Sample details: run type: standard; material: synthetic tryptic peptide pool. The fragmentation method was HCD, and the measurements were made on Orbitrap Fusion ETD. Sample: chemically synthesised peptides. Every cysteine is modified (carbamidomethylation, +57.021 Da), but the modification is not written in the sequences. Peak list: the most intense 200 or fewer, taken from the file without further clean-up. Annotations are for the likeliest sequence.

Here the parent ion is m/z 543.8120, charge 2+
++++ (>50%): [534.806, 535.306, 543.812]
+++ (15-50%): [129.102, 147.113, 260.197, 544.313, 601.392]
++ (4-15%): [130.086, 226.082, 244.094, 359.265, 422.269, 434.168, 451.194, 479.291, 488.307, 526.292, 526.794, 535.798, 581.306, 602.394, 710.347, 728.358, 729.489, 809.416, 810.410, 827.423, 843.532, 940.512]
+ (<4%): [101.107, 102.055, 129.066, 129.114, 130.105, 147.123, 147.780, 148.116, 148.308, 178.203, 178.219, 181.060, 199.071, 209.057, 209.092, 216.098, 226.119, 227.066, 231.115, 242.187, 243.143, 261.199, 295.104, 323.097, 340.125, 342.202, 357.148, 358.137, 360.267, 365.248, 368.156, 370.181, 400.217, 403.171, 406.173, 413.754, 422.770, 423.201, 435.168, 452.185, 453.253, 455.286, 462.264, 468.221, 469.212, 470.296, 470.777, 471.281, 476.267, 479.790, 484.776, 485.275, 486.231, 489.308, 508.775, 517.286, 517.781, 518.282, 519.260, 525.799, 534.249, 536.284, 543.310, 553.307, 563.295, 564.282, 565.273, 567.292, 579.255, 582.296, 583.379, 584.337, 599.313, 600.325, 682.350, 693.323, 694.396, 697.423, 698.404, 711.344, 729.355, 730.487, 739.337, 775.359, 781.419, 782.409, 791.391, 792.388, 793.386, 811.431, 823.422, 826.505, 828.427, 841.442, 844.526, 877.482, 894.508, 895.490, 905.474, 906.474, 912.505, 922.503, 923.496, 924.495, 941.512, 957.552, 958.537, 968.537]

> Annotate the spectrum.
[(534.806, "parent-H2O++"), (543.812, "parent++"), (535.306, "parent-H2O++ iso1"), (544.313, "parent++ iso1"), (147.113, "y1"), (601.392, "y5"), (260.197, "y2"), (129.102, "y1-H2O"), (130.086, "y1-NH3"), (809.416, "b7-H2O"), (479.291, "y8++"), (488.307, "y4"), (827.423, "b7"), (359.265, "y3"), (843.532, "y7"), (710.347, "b6-H2O"), (729.489, "y6"), (728.358, "b6"), (810.410, "b7-H2O iso1"), (226.082, "b2-H2O"), (581.306, "b5-H2O"), (422.269, "y7++"), (602.394, "y5 iso1"), (940.512, "b8"), (244.094, "b2"), (922.503, "b8-H2O"), (711.344, "b6-H2O iso1"), (479.790, "y8++ iso1"), (844.526, "y7 iso1"), (102.055, "a1"), (242.187, "y2-H2O"), (470.296, "y4-H2O"), (342.202, "LEV internal"), (923.496, "b8-H2O iso1"), (599.313, "b5"), (828.427, "b7 iso1"), (468.221, "b4-H2O"), (340.125, "b3-H2O"), (941.512, "b8 iso1"), (730.487, "y6 iso1"), (455.286, "LEVL internal"), (826.505, "y7-NH3"), (365.248, "y6++"), (485.275, "NKLE internal"), (243.143, "NK internal"), (422.770, "y7++ iso1"), (413.754, "y7-NH3++"), (583.379, "y5-H2O"), (261.199, "y2 iso1"), (729.355, "b6 iso1"), (489.308, "y4 iso1"), (148.116, "y1 iso1"), (358.137, "b3"), (216.098, "a2"), (360.267, "y3 iso1"), (912.505, "a8"), (924.495, "b8-H2O iso2"), (600.325, "b5 iso1"), (486.231, "b4"), (227.066, "b2-NH3"), (130.105, "y1-H2O iso1"), (101.107, "K immonium")]

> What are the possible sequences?
ENNKLEVLK (firm, 99%)

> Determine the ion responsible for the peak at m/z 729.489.
It is y6 at m/z 729.489: the last 6 residues (KLEVLK), charge 1+.

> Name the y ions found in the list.
y1, y2, y3, y4, y5, y6, y7 and y8.

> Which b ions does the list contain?
b2, b3, b4, b5, b6, b7 and b8.

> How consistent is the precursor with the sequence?
Compared with the calculated m/z (543.8113), the error amounts to +1.3 ppm.